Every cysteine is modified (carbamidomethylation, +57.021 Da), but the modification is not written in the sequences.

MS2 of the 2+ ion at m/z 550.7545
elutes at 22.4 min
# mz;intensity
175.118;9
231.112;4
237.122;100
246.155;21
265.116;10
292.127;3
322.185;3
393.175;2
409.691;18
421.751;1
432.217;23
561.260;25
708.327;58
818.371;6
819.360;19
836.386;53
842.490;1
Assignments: 175.118 = y1, 237.122 = a2, 246.155 = y2, 265.116 = b2, 292.127 = int YQ, 393.175 = b3, 409.691 = y7-H2O(2+), 432.217 = y4, 561.260 = y5, 708.327 = y6, 818.371 = y7-H2O, 819.360 = y7-NH3, 836.386 = y7
Sequences that fit:
  TYQFEGEAR 0.99
Modified residues: none | Elemental formula: C48H69N13O17 | Share of listed intensity explained: 97% | Bond coverage: 6 of 8 | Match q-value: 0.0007 | Order not fixed by the main ion series: T1-Y2, G6-E7

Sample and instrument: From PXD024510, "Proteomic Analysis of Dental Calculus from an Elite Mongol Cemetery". Sample details: organism: Homo sapiens; material: dental calculus (archaeological); extract: SP3 protein extraction, trypsin digest. Peptides were generated by digestion with trypsin. Run on Q Exactive.